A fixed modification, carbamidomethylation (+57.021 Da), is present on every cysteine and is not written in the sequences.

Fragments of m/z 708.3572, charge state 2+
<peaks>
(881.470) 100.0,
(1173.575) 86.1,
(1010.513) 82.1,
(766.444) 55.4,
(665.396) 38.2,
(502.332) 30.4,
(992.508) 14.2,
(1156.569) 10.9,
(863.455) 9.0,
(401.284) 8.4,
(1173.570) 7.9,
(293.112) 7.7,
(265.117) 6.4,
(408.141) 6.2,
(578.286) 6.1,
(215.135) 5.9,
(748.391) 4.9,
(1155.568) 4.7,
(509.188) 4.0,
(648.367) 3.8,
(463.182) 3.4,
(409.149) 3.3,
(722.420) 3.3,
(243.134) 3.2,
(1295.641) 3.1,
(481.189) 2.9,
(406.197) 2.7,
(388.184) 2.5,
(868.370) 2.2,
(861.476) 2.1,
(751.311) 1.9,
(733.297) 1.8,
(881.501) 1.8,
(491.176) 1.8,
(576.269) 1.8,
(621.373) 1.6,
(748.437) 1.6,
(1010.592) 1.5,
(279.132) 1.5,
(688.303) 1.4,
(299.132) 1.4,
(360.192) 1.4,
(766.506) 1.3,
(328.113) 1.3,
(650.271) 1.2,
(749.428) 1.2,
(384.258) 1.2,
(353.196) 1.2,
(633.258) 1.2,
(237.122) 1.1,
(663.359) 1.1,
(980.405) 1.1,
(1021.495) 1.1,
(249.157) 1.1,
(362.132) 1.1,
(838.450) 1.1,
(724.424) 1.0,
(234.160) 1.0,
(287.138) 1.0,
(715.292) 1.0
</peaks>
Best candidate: EIYEDTYTLLR (99%)
Chemical formula: C64H98N14O22
Theoretical neutral mass: 1414.6980 Da
Precursor error: +1.3 ppm
Matched intensity: 86%
Observed mass: 1414.700 Da
Stretches of unproven order: E1-I2, L9-R11
Fragment annotation:
  401.284 y3
  502.332 y4
  665.396 y5
  766.444 y6
  881.470 y7
  1010.513 y8
  1173.575 y9
  243.134 b2
  406.197 b3
  650.271 b5
  751.311 b6
  384.258 y3-NH3
  648.367 y5-NH3
  748.437 y6-H2O
  863.455 y7-H2O
  992.508 y8-H2O
  1155.568 y9-H2O
  578.286 y9-H2O(2+)
  388.184 b3-H2O
  733.297 b6-H2O
  237.122 int TY-CO
  265.117 int TY
  293.112 int YE
  408.141 int YED
  481.189 int DTYT
  509.188 int YEDT

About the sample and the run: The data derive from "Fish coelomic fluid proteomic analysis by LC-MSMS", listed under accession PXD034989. The protein sample was treated with trypsin for digestion. Data were collected on timsTOF Pro.